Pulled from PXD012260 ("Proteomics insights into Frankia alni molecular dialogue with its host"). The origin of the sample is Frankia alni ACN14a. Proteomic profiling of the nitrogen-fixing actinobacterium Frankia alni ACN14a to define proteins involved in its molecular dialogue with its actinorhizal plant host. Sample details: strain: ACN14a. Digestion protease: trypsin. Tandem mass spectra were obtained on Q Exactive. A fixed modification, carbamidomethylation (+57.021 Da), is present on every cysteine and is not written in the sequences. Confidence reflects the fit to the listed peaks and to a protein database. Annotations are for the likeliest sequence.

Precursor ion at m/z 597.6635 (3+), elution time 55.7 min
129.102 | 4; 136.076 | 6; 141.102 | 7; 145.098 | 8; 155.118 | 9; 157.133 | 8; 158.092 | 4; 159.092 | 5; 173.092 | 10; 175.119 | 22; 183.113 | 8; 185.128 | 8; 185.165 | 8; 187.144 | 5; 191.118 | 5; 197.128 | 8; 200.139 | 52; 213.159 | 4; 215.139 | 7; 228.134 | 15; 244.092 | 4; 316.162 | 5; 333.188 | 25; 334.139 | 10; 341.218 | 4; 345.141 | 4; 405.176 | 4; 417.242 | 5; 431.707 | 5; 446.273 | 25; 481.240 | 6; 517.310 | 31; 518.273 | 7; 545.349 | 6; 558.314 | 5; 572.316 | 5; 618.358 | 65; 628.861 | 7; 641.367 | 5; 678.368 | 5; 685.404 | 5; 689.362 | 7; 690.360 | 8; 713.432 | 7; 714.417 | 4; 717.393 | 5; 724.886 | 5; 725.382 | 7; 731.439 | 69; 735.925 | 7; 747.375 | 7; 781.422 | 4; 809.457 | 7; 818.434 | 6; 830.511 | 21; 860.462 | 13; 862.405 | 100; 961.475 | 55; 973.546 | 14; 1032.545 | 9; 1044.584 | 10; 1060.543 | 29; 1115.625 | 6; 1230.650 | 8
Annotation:
internal TA-28: 145.098
internal AL-28: 157.133
y1-17: 158.092
internal TA: 173.092
y1: 175.119
internal AL: 185.128
internal VL-28: 185.165
internal LT-28: 187.144
internal LT-18: 197.128
internal VL: 213.159
internal LT: 215.139
internal AGD: 244.092
y3-17: 316.162
y3: 333.188
internal TAGD: 345.141
b8(2+): 431.707
y4: 446.273
b9(2+): 481.240
y5: 517.310
b4: 518.273
y6: 618.358
b6: 690.360
y7-18: 713.432
y7-17: 714.417
y7: 731.439
b7: 747.375
y8: 830.511
b8: 862.405
b9: 961.475
a10: 1032.545
b10: 1060.543
Best match: DRFVTAGDVVLTALGTR
ID confidence: almost certain
Other contenders: nothing close
Modified residues: none | Molecular formula: C78H131N23O25 | Error: +0.0 ppm | Intensity explained: 68% | Backbone bonds with an ion: 11 of 16 | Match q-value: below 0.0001 | Protein: Cupin type-2 domain-containing protein (FRAAL4643, Q0RGV1) | Protein positions: 82-98 | Measured neutral mass: 1789.969 Da | Stretches of unproven order: D1-V4, T5-A6, G15-T16